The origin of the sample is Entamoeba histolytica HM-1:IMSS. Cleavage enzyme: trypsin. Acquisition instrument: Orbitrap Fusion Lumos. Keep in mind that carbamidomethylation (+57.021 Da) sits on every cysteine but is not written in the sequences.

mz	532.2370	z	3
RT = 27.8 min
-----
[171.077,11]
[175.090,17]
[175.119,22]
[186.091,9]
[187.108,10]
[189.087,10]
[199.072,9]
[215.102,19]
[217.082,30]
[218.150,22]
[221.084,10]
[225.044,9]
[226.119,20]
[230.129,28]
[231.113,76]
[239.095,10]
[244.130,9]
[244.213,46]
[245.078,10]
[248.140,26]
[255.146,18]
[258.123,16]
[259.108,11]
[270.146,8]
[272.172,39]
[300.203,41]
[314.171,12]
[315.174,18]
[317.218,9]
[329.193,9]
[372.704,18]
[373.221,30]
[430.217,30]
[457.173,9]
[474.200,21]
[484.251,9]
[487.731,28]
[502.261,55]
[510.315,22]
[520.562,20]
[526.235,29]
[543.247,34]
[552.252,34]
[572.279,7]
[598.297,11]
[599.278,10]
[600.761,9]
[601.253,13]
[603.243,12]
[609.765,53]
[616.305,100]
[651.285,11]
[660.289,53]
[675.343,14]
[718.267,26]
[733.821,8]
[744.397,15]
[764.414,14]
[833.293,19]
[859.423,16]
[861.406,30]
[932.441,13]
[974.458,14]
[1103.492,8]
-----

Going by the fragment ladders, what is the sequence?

Precursor m/z = 532.2370, charge = 3+, neutral mass = 1593.689 Da.

The y-ion series, read from the C-terminus, with a start of 19.018 (water plus a proton):
y1 175.119: +156.101 = R
y2 272.172: +97.053 = P
y3 373.221: +101.049 = T
y4 502.261: +129.040 = E
y5 616.305: +114.044 = N
y6 744.397: +128.092 = K
y7 859.423: +115.026 = D
y8 974.458: +115.035 = D
y9 1103.492: +129.034 = E
Whole peptide (MH+) minus the last y ion: 491.20 = an open gap

What the steps support is [491.20 Da]EDDKNETPR; they leave the rest open.

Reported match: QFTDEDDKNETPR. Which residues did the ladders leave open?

QFTD accounts for the 491.20 gap (calc. 491.202).
The peptide's calculated mass is 1593.691 Da.

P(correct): 99%
Fragment matches:
mz,ion
616.31,y5
502.26,y4
609.77,y10^2
660.29,y11^2
272.17,y2
543.25,y9-18^2
552.25,y9^2
373.22,y3
217.08,int TD
430.22,y7^2
526.24,prec-18^3
487.73,y8^2
248.14,a2
718.27,b6-18
175.12,y1
474.20,b4-18
833.29,b7-18
255.15,y2-17
372.70,y6^2
258.12,b2-18
859.42,y7
744.40,y6
974.46,y8
601.25,y10-17^2
603.24,b5-18
259.11,b2-17
651.29,y11-18^2
598.30,y5-18
189.09,int TD-28
245.08,int DE
599.28,y5-17
244.13,int DK
199.07,int TD-18
600.76,y10-18^2
484.25,y4-18
1103.49,y9
733.82,y12^2